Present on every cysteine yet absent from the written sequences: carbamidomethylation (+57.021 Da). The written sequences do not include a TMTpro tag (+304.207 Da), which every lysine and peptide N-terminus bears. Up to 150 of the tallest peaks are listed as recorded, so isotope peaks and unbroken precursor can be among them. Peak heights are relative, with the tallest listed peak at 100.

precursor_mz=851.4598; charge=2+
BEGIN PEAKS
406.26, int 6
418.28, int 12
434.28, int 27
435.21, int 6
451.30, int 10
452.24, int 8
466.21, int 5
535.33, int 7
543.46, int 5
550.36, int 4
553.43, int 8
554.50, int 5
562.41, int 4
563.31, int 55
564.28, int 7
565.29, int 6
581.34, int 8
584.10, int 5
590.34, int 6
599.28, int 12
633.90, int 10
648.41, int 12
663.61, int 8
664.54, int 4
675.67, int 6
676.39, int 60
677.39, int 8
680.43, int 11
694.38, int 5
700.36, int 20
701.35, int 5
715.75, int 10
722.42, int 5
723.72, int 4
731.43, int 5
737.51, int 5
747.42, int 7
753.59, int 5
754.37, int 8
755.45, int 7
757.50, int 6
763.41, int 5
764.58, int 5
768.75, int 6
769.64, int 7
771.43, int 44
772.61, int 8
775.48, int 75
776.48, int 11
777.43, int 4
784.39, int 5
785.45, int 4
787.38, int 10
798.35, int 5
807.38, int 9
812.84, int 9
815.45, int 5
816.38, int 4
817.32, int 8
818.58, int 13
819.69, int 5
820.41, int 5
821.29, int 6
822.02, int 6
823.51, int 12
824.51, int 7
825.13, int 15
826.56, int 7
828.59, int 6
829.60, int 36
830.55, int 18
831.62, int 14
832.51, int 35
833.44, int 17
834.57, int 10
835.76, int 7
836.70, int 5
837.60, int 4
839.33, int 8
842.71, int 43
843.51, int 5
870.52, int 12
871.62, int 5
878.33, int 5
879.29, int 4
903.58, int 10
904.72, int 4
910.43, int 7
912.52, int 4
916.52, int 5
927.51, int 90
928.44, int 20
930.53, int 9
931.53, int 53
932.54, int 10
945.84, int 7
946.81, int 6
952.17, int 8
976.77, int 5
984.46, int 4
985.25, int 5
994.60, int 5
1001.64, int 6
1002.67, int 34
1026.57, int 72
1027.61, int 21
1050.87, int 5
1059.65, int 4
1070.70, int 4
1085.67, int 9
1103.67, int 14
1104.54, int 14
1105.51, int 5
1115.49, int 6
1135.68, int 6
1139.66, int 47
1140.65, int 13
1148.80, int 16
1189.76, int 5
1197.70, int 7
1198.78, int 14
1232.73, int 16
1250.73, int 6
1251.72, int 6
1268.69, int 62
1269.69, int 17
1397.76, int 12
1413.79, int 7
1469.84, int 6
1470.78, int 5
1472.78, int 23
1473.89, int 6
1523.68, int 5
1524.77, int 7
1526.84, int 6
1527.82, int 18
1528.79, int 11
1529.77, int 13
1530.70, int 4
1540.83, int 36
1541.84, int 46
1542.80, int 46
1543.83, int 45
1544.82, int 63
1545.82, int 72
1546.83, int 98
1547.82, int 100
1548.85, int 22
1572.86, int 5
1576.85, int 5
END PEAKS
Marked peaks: 452.24 (y3 +YNR) | 599.28 (y4 +F) | 700.36 (y5 +T) | 771.43 (y6 +A) | 870.52 (y7 +V) | 927.51 (y8 +G) | 1026.57 (y9 +V) | 1139.66 (y10 +I) | 1268.69 (y11 +E) | 434.28 (b1 +E) | 563.31 (b2 +E) | 676.39 (b3 +I) | 775.48 (b4 +V) | 832.51 (b5 +G) | 931.53 (b6 +V) | 1002.67 (b7 +A) | 1103.67 (b8 +T) | 1413.79 (b10 +FY) | 1527.82 (b11 +N) | 581.34 (y4-H2O) | 754.37 (y6-NH3) | 910.43 (y8-NH3) | 757.50 (b4-H2O) | 1085.67 (b8-H2O) | 1232.73 (b9-H2O) | 406.26 (a1) | 535.33 (a2) | 648.41 (a3) | 747.42 (a4) | 903.58 (a6) | 842.71 (precursor-H2O^2) | 564.28 (b2 iso1) | 677.39 (b3 iso1) | 701.35 (y5 iso1) | 772.61 (y6 iso1) | 776.48 (b4 iso1) | 833.44 (b5 iso1) | 871.62 (y7 iso1) | 928.44 (y8 iso1) | 932.54 (b6 iso1) | 1027.61 (y9 iso1) | 1140.65 (y10 iso1) | 1269.69 (y11 iso1) | 1528.79 (b11 iso1)
Candidate peptides: {"EEIVGVATFYNR": 0.99}
Modified residues: only the fixed ones | Calculated monoisotopic mass: 1700.9058 Da | Precursor error: -0.5 ppm | Share of listed intensity explained: 45%

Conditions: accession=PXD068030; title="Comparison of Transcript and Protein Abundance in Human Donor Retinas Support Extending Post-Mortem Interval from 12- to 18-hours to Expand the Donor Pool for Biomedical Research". The biological source of the sample is Homo sapiens. Sample conditions: material: retina (macular punch inferior to fovea); mixed in multiplex: post-mortem interval 12 h and 18 h, 7 donors; fraction: high pH fraction 27% acetonitrile. The protease here was trypsin. Instrument: Orbitrap Eclipse (fragmentation by CID). MS2 resolution: low (0.5 m/z tolerance).